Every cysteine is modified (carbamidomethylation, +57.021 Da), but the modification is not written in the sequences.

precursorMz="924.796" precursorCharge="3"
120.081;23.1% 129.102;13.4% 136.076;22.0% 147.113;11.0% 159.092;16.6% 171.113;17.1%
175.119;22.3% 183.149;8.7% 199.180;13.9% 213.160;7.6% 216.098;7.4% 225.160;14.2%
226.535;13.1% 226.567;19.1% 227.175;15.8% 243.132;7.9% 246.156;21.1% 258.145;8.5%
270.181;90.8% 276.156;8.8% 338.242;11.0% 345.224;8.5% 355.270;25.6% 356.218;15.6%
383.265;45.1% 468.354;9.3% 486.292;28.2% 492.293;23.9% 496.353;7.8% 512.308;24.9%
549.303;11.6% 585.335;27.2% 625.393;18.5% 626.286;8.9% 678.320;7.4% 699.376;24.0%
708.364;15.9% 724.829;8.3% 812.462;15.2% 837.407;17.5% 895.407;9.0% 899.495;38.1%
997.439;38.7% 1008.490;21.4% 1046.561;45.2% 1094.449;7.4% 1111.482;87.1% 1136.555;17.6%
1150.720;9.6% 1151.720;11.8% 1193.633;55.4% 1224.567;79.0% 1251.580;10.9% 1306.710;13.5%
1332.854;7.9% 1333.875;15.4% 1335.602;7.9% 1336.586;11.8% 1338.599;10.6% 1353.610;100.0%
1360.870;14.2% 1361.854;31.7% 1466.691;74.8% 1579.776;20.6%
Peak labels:
imm(F)	120.081
imm(Y)	136.076
y1	175.119
y2	246.156
y5	585.335
b11 2+	626.286
y6	699.376
b13-H2O 2+	724.829
y7	812.462
b8	895.407
y8	899.495
b9	1008.490
y9	1046.561
b10	1136.555
y10	1193.633
b11	1251.580
y11	1306.710
b12	1338.599
Possible identities:
1. AGYGFRDQLQDSQIFFSLNPELAR (prob. 0.99)
Modified residues: none
Chemical formula: C125H186N34O38
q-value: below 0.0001
Source protein: Cellobiose phosphorylase (Ferpe_0816, H9UBN9)
Residues: 355-378
Observed mass: 2771.366 Da
Order taken from the database: A1-Q8, P20-L22

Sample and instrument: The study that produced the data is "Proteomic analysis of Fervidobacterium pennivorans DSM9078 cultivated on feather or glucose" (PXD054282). The analysed material came from Fervidobacterium pennivorans DSM 9078. Digestion: trypsin. Measurements were performed with Orbitrap Exploris 480 as the instrument.